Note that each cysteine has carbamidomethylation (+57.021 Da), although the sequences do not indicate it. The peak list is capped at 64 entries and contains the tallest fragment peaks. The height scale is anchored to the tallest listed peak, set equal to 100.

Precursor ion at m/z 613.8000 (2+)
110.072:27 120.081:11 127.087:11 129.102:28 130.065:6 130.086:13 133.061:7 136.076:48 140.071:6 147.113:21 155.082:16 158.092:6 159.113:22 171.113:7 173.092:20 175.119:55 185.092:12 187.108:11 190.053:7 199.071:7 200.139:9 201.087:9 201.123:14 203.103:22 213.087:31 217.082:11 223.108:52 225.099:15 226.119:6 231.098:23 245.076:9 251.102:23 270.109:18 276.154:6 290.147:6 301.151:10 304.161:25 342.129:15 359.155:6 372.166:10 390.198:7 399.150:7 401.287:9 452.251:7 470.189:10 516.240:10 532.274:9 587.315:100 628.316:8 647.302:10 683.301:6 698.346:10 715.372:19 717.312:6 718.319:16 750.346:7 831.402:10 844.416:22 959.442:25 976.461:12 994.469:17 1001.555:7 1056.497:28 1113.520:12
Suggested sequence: LGPDEQPTVDR
Confidence: highly likely, 90%
Modified residues: none
Calculated monoisotopic mass: 1225.5939 Da
Error: -6.9 ppm
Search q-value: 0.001
Termini: one end was not made by the enzyme
Order not fixed by the main ion series: P7-V9
Fragment matches: y1 = 175.119 | y2 = 290.147 | y5 = 587.315 | y6 = 715.372 | y7 = 844.416 | y8 = 959.442 | y9 = 1056.497 | y10 = 1113.520 | b2 = 171.113 | y1-NH3 = 158.092 | y6-NH3 = 698.346 | int. GPD = 270.109 | int. PDE = 342.129 | int. GPDE = 399.150 | int. PDEQ = 470.189

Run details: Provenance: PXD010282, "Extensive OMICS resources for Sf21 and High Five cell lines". Species listed for the study: Spodoptera frugiperda and Trichoplusia ni. Recorded for this sample: strain: Sf21; material: cells; extract: tryptic peptides, high pH reversed-phase prefractionated; method: MaxQuant Andromeda peak list, HCD FTMS. The proteins underwent trypsin digestion. The peak lists were processed by MaxQuant, which moves fragments of known charge to their 1+ m/z.